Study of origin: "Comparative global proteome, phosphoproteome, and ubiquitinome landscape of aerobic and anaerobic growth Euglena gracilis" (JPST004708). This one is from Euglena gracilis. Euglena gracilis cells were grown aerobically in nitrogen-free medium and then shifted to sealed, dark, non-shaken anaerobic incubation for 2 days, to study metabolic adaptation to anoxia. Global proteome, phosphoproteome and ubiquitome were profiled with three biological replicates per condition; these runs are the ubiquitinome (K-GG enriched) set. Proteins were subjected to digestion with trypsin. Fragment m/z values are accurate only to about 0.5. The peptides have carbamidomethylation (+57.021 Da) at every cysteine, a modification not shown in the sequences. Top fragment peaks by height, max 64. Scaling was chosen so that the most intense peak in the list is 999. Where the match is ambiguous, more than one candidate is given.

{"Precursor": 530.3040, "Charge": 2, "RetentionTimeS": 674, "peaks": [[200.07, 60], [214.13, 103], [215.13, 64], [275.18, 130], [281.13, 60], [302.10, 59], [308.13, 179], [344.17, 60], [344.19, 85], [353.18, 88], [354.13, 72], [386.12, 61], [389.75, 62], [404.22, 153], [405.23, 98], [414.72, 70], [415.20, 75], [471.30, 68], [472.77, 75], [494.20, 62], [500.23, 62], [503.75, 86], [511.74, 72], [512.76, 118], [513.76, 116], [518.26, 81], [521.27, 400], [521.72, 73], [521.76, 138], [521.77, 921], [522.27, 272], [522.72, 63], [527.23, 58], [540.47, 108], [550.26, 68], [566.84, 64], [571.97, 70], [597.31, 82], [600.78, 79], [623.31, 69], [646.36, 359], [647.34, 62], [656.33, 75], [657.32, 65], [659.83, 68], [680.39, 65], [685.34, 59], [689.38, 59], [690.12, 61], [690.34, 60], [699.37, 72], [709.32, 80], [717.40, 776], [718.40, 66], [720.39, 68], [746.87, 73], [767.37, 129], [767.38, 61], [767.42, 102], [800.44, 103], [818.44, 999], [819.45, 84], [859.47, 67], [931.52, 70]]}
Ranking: {"QLTAELEKK": "99%"}
PTMs: none
Theoretical neutral mass: 1058.5972 Da
Mass error: -3.5 ppm
Explained intensity: 49%
Bond coverage: 6 of 8
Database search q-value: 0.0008
Measured neutral mass: 1058.593 Da
Peak assignments: 214.13 -> a2; 275.18 -> y2; 404.22 -> y3; 521.77 -> prec-18^2; 646.36 -> y5; 647.34 -> y5+i; 656.33 -> b6; 699.37 -> y6-18; 717.40 -> y6; 718.40 -> y6+i; 767.37 -> b7-18; 800.44 -> y7-18; 818.44 -> y7; 819.45 -> y7+i; 931.52 -> y8